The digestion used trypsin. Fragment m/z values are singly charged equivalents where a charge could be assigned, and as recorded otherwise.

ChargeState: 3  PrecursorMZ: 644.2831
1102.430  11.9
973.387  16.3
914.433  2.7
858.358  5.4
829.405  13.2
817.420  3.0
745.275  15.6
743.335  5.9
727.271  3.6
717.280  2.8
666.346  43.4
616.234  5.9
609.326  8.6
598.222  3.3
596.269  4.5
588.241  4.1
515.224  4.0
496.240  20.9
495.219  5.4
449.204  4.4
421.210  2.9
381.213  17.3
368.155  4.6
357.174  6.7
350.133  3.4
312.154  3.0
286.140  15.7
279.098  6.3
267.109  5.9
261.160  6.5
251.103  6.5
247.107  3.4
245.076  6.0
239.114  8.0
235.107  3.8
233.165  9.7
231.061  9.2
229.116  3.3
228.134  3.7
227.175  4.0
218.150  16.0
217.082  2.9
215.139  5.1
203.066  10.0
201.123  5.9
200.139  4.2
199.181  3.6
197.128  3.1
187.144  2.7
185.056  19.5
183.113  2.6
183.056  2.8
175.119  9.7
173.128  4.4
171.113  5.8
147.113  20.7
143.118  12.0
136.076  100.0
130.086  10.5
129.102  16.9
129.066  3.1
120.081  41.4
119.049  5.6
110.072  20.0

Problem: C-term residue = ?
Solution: K, lysine.

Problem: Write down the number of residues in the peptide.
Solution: 16 residues.

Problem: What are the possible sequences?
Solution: DDFTHELN(+0.98)EYGIDYAK (very high)

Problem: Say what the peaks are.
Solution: 147.113 y1; 218.150 y2; 381.213 y3; 496.240 y4; 609.326 y5; 666.346 y6; 829.405 y7; 231.061 b2; 616.234 b5; 745.275 b6; 858.358 b7; 973.387 b8; 1102.430 b9; 129.102 y1-H2O; 130.086 y1-NH3; 200.139 y2-H2O; 201.123 y2-NH3; 598.222 b5-H2O; 727.271 b6-H2O; 203.066 a2; 350.133 a3; 588.241 a5; 717.280 a6; 143.118 int. GI-CO; 171.113 int. GI; 217.082 int. N(+0.98)E-CO; 229.116 int. LN(+0.98); 235.107 int. YA; 239.114 int. TH; 245.076 int. N(+0.98)E; 251.103 int. DY-CO; 267.109 int. HE; 279.098 int. DY; 286.140 int. GID; 368.155 int. THE; 449.204 int. YGID; 495.219 int. HELN(+0.98); 515.224 int. FTHE; 110.072 imm(H); 120.081 imm(F); 136.076 imm(Y)

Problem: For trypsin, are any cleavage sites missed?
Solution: No missed sites.

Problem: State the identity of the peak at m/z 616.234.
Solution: That's b5 at m/z 616.234, in other words the first 5 residues (DDFTH), charge 1+.

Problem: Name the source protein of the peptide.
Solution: Protein disulfide-isomerase (LOC118272081, A0A9R0D8G2, Spodoptera frugiperda), residues 295 to 310 (shared; other genes: 2).